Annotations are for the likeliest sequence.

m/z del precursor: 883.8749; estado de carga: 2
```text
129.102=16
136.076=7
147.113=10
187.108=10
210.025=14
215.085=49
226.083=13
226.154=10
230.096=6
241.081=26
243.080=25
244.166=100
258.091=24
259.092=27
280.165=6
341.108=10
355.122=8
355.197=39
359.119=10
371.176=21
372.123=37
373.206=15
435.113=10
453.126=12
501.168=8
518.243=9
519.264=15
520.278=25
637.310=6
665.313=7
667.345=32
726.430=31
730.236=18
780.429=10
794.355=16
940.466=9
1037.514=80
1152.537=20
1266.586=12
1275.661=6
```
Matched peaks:
147.11  y1 +K
244.17  y2 +P
373.21  y3 +E
520.28  y4 +F
667.35  y5 +F
780.43  y6 +L
940.47  y7 +C[Carbamidomethyl]
1037.51  y8 +P
519.26  y8 2+
1152.54  y9 +D
1266.59  y10 +N
243.08  b2 +C[Pyro-carbamidomethyl]V
372.12  b3 +E
501.17  b4 +E
730.24  b6 +ND
129.10  y1-H2O
226.15  y2-H2O
355.20  y3-H2O
215.09  a2
230.10  int(PC[Carbamidomethyl]-CO)
241.08  int(EE-H2O)
258.09  int(PC[Carbamidomethyl])
259.09  int(EE)
341.11  int(END-H2O)
359.12  int(END)
371.18  int(PC[Carbamidomethyl]L)
518.24  int(PC[Carbamidomethyl]LF)
665.31  int(PC[Carbamidomethyl]LFF)
794.36  int(PC[Carbamidomethyl]LFFE)
Candidate sequences:
1. C[Pyro-carbamidomethyl]VEENDPC[Carbamidomethyl]LFFEPK (0.75)
2. another sequence or form (0.25)
Measured neutral mass: 1765.735 Da

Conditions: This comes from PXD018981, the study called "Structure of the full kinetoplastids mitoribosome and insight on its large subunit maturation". The study's record names Leishmania tarentolae and Trypanosoma cruzi cruzi. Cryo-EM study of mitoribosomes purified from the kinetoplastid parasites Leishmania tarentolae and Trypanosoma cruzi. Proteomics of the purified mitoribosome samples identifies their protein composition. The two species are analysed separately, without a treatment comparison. Digestion enzyme: trypsin. Mass spectrometer: Q Exactive. Fragmentation method: HCD.